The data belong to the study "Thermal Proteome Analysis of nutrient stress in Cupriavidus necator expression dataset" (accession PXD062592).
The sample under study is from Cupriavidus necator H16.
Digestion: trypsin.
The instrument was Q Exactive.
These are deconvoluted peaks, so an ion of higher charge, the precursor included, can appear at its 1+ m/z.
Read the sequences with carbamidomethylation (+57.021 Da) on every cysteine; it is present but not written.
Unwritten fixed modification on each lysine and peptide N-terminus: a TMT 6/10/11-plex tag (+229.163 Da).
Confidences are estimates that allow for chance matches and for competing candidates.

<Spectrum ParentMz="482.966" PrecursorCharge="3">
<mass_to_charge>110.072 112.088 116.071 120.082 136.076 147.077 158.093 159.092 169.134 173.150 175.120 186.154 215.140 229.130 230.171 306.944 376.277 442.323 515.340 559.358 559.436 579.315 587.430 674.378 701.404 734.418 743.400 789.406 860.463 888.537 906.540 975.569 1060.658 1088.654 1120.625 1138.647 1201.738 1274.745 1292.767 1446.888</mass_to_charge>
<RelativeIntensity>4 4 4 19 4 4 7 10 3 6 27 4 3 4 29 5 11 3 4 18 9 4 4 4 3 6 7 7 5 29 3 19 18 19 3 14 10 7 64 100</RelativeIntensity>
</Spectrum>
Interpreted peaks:
175.120  y1+ +R
559.358  y5+
860.463  y7+ +WD
587.430  b1+ +K
888.537  b3+ +WD
975.569  b4+ +S
1088.654  b5+ +L
1201.738  b6+ +L
158.093  y1-NH3+
229.130  y2-NH3+
559.436  a1+
1060.658  a5+
1446.888  prec+
112.088  R-NH3 immonium
159.092  W immonium
230.171  cleaved tag
Assignment: KWDSLLAR (firm)
Modified residues: only the fixed ones; Molecular formula: C61[13C]8H113N15[15N]2O16; Calculated monoisotopic mass: 1445.8760 Da; Bond coverage: 6 of 7; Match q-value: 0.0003; Protein match: Pyruvate dehydrogenase E1 component (pdhA, Q59097); Neutral mass: 1445.876 Da; Specificity: one end was not made by the enzyme